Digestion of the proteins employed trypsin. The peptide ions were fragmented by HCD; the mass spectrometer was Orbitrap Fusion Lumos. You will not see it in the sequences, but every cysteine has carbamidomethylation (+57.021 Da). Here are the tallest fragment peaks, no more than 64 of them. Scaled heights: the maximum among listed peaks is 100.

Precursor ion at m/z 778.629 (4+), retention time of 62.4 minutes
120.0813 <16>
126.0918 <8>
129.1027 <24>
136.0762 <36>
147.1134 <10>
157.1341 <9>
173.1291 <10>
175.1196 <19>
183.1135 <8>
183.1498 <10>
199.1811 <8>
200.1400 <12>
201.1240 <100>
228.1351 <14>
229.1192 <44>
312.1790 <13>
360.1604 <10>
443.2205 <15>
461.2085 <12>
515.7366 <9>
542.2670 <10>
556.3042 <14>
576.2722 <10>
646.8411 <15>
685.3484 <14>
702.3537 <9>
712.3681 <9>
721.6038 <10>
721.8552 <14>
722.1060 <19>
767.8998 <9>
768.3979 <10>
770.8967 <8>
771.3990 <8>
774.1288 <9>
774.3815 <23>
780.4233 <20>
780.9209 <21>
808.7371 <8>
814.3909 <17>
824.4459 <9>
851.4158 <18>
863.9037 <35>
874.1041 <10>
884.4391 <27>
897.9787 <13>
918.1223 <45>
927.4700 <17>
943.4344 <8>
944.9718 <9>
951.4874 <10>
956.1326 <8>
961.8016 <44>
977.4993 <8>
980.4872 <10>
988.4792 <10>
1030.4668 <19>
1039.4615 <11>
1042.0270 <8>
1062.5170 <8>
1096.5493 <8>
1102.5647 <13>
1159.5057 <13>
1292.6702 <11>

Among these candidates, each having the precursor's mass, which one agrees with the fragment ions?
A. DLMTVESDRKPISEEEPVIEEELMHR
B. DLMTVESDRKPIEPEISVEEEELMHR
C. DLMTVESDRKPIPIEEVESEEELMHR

Option C. Ion matches (b and y): 16 for A, 17 for B and 20 for C.

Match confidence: confident
Marked peaks:
175.1196 → y1
312.1790 → y2
443.2205 → y3
556.3042 → y4
685.3484 → y5
814.3909 → y6
943.4344 → y7
1030.4668 → y8
515.7366 → y8 2+
1159.5057 → y9
863.9037 → y14 2+
576.2722 → y14 3+
851.4158 → y21 3+
884.4391 → y22 3+
918.1223 → y23 3+
961.8016 → y24 3+
721.6038 → y24 4+
229.1192 → b2
360.1604 → b3
461.2085 → b4
927.4700 → b16 2+
1102.5647 → y18-NH3 2+
542.2670 → b5-H2O
201.1240 → a2
774.1288 → precursor-H2O 4+
774.3815 → precursor-NH3 4+
721.8552 → y24 4+ 13C
722.1060 → y24 4+ 13C2